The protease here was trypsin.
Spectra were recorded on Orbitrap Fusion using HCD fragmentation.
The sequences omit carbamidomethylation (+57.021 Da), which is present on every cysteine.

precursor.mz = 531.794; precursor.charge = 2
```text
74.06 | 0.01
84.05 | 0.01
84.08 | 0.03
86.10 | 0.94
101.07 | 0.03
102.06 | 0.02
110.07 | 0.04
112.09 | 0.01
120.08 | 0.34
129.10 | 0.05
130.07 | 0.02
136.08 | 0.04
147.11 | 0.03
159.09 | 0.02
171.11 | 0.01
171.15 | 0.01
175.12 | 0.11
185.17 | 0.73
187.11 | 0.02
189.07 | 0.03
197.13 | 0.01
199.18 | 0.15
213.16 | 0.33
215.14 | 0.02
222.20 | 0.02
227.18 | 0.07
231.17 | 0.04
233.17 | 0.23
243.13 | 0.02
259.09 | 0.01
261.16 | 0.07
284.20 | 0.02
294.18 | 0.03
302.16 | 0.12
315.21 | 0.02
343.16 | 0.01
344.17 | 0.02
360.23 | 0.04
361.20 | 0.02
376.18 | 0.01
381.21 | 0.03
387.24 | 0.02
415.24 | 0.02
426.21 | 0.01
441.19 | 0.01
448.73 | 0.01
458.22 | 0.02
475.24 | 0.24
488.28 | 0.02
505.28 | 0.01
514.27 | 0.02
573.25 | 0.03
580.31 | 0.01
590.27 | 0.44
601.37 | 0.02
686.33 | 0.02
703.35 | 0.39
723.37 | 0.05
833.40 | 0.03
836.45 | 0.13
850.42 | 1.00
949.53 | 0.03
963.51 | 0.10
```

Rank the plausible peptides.
VLFIDNWR, high, 99%

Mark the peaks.
86.10  imm L/I
112.09  imm R-NH3
120.08  imm F
159.09  imm W
175.12  y1
185.17  a2
213.16  b2
233.17  internal LF-CO
261.16  internal LF
343.16  internal IDN
344.17  y2-NH3
360.23  b3
361.20  y2
458.22  y3-NH3
475.24  y3
573.25  y4-NH3
590.27  y4
686.33  y5-NH3
703.35  y5
833.40  y6-NH3
850.42  y6
963.51  y7

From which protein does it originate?
Trimethyllysine dioxygenase, mitochondrial (TMLHE, Q9NVH6), residues 379 to 386.

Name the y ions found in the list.
y1, y2, y3, y4, y5, y6 and y7.

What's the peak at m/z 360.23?
The signal at m/z 360.23 is annotated b3: the first 3 residues (VLF), charge 1+.

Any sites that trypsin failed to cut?
None were missed.